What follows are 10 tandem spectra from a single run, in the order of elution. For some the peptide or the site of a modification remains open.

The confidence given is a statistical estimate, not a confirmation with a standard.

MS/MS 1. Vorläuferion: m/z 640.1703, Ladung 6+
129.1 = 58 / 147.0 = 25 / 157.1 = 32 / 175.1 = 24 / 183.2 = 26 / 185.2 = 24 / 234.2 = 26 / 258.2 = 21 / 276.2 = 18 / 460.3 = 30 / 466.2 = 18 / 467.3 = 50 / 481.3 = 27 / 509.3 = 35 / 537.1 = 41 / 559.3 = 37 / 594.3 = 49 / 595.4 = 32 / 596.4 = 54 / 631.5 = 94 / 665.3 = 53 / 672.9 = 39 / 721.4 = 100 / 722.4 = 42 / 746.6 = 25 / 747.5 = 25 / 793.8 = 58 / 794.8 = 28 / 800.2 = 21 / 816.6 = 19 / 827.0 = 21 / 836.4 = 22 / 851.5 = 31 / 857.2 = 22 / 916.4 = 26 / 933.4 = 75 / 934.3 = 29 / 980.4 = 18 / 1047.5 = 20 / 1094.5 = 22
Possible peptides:
* KPPAAEAPPLEEKKPIPDDQKLPPDAKPSASEGEEK at M+2: 60%
Fragment matches: {"129.1": "y1-H2O", "147.0": "y1", "258.2": "y2-H2O", "276.2": "y2", "467.3": "y9++", "594.3": "b6", "665.3": "b7", "672.9": "y13++", "721.4": "y14++", "836.4": "y8", "916.4": "y9-NH3", "933.4": "y9", "934.3": "y9 M+1"}

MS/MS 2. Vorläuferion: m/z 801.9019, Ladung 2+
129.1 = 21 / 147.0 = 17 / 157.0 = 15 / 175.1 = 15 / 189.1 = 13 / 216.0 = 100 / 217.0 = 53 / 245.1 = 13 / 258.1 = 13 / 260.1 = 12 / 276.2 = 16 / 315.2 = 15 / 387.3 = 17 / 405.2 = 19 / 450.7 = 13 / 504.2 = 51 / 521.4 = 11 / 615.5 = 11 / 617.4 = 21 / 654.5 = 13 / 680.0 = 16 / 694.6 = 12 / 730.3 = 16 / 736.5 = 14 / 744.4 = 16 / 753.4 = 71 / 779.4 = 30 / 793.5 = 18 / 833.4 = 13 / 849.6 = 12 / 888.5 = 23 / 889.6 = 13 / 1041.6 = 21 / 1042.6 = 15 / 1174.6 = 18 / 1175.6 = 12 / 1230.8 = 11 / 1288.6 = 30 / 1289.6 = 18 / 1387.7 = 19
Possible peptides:
* SQVNGNN[Deamidated]GTLIVEEK: 70%
* SQVNGN[Deamidated]NGTLIVEEK: 15%
* SQVN[Deamidated]GNNGTLIVEEK: 10%
Localization is not certain.
Species: Mus musculus
Fragment matches for the first candidate: {"129.1": "y1-H2O", "147.0": "y1", "216.0": "b2", "258.1": "y2-H2O", "276.2": "y2", "315.2": "b3", "387.3": "y3-H2O", "405.2": "y3", "504.2": "y4", "617.4": "y5", "694.6": "y13++", "888.5": "y8", "889.6": "y8 M+1", "1174.6": "y11", "1175.6": "y11 M+1", "1288.6": "y12", "1289.6": "y12 M+1", "1387.7": "y13"}

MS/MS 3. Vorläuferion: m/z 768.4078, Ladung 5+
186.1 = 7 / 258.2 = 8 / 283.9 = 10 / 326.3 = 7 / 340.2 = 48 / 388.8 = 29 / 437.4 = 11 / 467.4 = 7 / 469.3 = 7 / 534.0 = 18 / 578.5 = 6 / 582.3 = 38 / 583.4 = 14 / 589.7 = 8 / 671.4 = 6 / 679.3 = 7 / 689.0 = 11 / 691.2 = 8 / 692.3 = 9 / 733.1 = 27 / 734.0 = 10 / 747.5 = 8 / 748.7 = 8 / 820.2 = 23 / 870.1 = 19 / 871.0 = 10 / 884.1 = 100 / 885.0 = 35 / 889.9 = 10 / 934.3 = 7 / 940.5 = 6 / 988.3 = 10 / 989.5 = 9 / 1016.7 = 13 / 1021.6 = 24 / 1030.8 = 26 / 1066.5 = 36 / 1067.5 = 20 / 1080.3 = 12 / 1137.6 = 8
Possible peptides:
* TNRPLPPPPSQRPAEQPPVVGQVQEAPSIGLNNSHK at M+1: 80%
Fragment matches: {"186.1": "y3++", "340.2": "b6++", "388.8": "b7++", "437.4": "b8++", "467.4": "y4-H2O", "469.3": "b4", "534.0": "y10++", "582.3": "b5", "583.4": "b5 M+1", "671.4": "b12++", "679.3": "b6", "691.2": "y20+++", "747.5": "y14++", "820.2": "b15++", "884.1": "b16++", "1021.6": "b19-H2O++ or y29+++", "1030.8": "b19++", "1066.5": "y10", "1067.5": "y10 M+1", "1137.6": "y11"}

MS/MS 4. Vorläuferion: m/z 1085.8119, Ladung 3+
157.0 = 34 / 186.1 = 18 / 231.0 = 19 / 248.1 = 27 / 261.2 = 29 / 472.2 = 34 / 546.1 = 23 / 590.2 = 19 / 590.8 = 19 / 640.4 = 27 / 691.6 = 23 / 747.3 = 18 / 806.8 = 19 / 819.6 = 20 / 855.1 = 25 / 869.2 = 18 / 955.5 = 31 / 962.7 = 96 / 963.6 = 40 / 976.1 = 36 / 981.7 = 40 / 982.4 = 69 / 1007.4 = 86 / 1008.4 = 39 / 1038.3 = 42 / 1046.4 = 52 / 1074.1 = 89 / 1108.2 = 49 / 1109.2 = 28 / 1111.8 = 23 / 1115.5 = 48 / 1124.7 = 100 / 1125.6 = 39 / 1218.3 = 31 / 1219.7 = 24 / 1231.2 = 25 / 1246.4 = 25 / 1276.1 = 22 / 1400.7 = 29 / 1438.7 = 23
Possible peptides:
* SLDRPAKDSEGSSDSDADELATPYSNQGLDN at M+1: 90%
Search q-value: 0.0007 | Species: Mus musculus
Fragment matches: {"231.0": "y2-NH3", "248.1": "y2", "472.2": "b4", "546.1": "y5", "640.4": "b6", "747.3": "y7", "981.7": "b19++", "1007.4": "y9", "1008.4": "y9 M+1", "1038.3": "b20++", "1074.1": "b21++", "1108.2": "y10", "1109.2": "y10 M+1", "1115.5": "b22-H2O++", "1124.7": "b22++", "1438.7": "b28-H2O++"}

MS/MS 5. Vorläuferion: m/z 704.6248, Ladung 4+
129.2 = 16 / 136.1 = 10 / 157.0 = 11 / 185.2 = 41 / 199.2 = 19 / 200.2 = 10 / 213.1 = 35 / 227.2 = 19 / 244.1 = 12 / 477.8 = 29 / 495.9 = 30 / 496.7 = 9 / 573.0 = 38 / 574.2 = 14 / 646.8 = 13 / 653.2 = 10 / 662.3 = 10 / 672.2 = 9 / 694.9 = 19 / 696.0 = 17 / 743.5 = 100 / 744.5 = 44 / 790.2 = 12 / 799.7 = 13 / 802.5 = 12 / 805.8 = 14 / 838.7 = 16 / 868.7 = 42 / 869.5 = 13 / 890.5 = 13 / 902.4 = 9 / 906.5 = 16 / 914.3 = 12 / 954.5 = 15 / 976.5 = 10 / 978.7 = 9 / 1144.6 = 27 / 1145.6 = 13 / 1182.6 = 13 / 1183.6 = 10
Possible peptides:
* VLAQDVYAKDNLPPFPASVKD[Dehydrated]GYAVR: 75%
Fragment matches: {"136.1": "imm Y", "157.0": "y1-H2O", "185.2": "a2", "213.1": "b2", "495.9": "y14+++", "573.0": "y11++", "662.3": "y6", "694.9": "y13++", "743.5": "y14++", "790.2": "y7", "868.7": "y24+++", "914.3": "y17++", "976.5": "y9", "978.7": "y18++", "1144.6": "y11", "1145.6": "y11 M+1"}

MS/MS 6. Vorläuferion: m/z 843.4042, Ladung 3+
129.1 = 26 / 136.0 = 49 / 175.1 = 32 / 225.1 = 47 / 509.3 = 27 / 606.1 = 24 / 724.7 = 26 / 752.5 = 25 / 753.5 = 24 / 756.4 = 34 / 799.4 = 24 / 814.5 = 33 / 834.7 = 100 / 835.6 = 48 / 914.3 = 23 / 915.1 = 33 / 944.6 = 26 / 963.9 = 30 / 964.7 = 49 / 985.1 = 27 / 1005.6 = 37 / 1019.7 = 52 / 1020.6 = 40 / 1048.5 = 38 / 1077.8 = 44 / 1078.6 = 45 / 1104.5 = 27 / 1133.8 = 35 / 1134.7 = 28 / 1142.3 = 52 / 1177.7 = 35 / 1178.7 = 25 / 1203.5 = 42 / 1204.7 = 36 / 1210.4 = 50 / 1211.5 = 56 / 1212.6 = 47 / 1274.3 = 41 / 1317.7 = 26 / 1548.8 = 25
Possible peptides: no peptide assigned

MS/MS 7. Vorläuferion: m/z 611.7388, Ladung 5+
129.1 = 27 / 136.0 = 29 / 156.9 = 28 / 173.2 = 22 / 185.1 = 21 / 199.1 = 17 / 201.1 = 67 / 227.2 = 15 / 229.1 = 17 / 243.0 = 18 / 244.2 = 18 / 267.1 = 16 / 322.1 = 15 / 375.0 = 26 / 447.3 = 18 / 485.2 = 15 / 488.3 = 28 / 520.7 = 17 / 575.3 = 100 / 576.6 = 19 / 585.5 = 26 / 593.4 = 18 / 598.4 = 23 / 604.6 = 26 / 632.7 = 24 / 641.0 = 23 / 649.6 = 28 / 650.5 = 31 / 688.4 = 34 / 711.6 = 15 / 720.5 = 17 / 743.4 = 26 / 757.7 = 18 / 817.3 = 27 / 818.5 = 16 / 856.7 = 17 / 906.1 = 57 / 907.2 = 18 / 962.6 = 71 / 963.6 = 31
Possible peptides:
* ALHYKELEFQKGPTPAILESLISINNK at M+1: 90%
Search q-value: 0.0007 | Species: Mus musculus
Fragment matches: {"129.1": "y1-H2O", "136.0": "imm Y", "185.1": "b2", "322.1": "b3", "485.2": "b4", "488.3": "y4", "575.3": "y5", "604.6": "b16+++", "688.4": "y6", "906.1": "b16++"}

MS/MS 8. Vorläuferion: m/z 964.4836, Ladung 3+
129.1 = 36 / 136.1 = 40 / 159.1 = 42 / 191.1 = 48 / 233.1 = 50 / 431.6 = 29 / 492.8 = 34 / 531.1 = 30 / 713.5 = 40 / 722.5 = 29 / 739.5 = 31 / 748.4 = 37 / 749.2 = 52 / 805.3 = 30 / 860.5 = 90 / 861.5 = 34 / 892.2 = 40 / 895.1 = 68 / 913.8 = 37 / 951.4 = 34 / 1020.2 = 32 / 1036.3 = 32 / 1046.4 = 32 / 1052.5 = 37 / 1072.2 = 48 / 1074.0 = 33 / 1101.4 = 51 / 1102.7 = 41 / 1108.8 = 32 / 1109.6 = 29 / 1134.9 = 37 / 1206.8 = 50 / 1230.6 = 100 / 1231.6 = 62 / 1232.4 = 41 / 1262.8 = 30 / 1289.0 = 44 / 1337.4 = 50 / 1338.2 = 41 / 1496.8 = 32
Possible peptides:
* AFPYGNVAFPHLTSSAPSWPSLVDTTK at M+1: 80%
Fragment matches: {"129.1": "y1-H2O", "136.1": "imm Y", "159.1": "imm W", "191.1": "a2", "749.2": "b7", "860.5": "y8", "861.5": "y8 M+1", "913.8": "y17++", "1036.3": "y19++", "1046.4": "y9", "1206.8": "y23++", "1230.6": "y11", "1231.6": "y11 M+1", "1262.8": "b24-H2O++"}

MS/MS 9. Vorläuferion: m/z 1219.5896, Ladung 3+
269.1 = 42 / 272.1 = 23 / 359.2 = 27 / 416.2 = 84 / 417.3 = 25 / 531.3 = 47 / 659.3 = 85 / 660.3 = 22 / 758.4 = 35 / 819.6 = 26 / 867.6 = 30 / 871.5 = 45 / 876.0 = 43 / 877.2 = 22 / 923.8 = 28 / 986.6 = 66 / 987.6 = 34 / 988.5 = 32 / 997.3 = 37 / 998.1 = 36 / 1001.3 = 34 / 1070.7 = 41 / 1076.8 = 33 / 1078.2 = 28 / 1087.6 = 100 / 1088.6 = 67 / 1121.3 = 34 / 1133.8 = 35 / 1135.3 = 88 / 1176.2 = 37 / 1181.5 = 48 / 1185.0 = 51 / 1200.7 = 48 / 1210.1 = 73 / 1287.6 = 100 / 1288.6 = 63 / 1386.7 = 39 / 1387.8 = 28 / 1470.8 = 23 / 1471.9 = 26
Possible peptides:
* EGLRECQNQIPGNPCILEFEVSITDLVQN[Deamidated]GSPR: 85%
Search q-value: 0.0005 | Species: Mus musculus
Fragment matches: {"272.1": "y2 or a3", "359.2": "y3", "416.2": "y4", "417.3": "y4 M+1", "531.3": "y5", "659.3": "y6", "660.3": "y6 M+1", "758.4": "y7", "871.5": "y8", "986.6": "y9", "987.6": "y9 M+1", "1087.6": "y10", "1088.6": "y10 M+1", "1200.7": "y11", "1287.6": "y12", "1288.6": "y12 M+1", "1386.7": "y13", "1387.8": "y13 M+1"}

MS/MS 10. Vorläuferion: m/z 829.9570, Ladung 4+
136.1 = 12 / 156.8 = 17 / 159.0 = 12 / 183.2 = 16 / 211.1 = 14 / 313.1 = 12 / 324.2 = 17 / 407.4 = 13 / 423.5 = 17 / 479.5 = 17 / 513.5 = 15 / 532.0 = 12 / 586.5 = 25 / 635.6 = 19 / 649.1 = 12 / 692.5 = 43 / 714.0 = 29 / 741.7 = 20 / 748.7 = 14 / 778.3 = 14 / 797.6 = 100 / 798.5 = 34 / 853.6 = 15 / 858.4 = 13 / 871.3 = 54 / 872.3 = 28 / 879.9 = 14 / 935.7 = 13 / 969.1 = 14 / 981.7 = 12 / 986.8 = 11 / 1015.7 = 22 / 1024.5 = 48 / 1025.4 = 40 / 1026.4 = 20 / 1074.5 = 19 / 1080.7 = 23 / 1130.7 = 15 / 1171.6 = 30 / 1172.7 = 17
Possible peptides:
* LGGLFLRDLATEGTMFPLLVFPNPQKEVGR at M+1: 90%
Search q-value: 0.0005 | Species: Mus musculus
Fragment matches: {"313.1": "y3-H2O or a4", "407.4": "y7++", "586.5": "y10++", "692.5": "y12++", "797.6": "y14++", "871.3": "y15++", "1015.7": "y18++", "1024.5": "y9", "1025.4": "y9 M+1", "1130.7": "y20++", "1171.6": "y10", "1172.7": "y10 M+1"}

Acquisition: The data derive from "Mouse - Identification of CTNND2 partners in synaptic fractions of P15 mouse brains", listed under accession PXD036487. The sample was taken from Mus musculus. Brain subcellular fractionation gave CHAPS-solubilised synaptic membranes; co-IP used anti-CTNND2 or IgG cross-linked to protein G magnetic beads; on-bead trypsin/LysC digestion; C18 StageTip desalting; LC-MS/MS on an Orbitrap Fusion. Recorded for this sample: strain: Swiss; material: brain synaptic membrane fraction; time: postnatal day 15. Peptides were produced with trypsin as the protease. Mass spectrometer: Orbitrap Fusion. Fragmentation method: HCD. Fragment tolerance: 0.5 m/z.